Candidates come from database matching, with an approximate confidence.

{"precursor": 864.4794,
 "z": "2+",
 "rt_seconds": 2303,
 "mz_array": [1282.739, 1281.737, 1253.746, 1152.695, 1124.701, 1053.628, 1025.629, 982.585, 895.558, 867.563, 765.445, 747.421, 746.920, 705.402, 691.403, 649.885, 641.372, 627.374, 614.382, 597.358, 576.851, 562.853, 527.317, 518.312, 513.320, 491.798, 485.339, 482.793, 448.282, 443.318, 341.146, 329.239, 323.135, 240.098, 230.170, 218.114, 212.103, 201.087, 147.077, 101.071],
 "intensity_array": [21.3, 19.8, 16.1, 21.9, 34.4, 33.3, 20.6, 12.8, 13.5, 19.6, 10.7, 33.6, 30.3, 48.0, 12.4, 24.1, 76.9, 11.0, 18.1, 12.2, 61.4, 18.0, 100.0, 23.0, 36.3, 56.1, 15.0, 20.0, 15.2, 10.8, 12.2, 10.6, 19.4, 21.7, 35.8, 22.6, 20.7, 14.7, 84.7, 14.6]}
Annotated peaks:
y1 147.08
y2 218.11
b1 329.24
b2 485.34
b3 614.38
b6 895.56
b7 982.59
b7(2+) 491.80
b8 1053.63
b8(2+) 527.32
b9 1152.70
b9(2+) 576.85
b10 1281.74
b10(2+) 641.37
b11(2+) 705.40
y2-17 201.09
b3-17 597.36
b5-17 765.45
b7-18(2+) 482.79
b8-18(2+) 518.31
b12-18(2+) 746.92
a6 867.56
a8 1025.63
a9 1124.70
a10 1253.75
imm Q 101.07
intact tag 230.17
b12-18(2+) M+1 747.42
b10 M+1 1282.74
Peptide candidates:
1) (tmt)-VREPAISAVEQTAQ (confidence 0.99)
Calculated mass: 1726.9417 Da
Mass error: +1.5 ppm
Share of listed intensity explained: 82%
Cleavages seen: 11 of 13
Observed mass: 1726.944 Da

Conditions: The sample under study is from Mus musculus. Digested with trypsin. MS instrument: Q Exactive | fragmentation: HCD.